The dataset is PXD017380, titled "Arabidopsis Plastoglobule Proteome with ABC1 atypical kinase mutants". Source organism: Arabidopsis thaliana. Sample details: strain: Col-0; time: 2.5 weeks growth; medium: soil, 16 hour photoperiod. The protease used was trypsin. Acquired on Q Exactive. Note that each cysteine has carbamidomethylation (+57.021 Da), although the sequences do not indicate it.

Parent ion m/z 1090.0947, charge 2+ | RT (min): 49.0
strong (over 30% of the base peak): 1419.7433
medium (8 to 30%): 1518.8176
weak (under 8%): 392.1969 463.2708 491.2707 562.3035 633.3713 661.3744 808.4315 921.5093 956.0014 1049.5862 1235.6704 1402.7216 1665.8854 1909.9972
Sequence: LGVPFFVPSWQIGSFGAITR
Posterior probability: 90%
Runners-up: -
Modifications: none
Theoretical neutral mass: 2178.1626 Da
Mass error: +5.6 ppm
Intensity explained: 96%
Bond coverage: 8 of 19
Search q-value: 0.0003
Measured neutral mass: 2178.175 Da
Identified fragments: 808.4315: y8; 921.5093: y9; 1049.5862: y10; 1235.6704: y11; 1419.7433: y13; 1518.8176: y14; 1665.8854: y15; 1909.9972: y17; 661.3744: b6; 1402.7216: y13-NH3; 392.1969: internal-PFF; 491.2707: internal-VPFF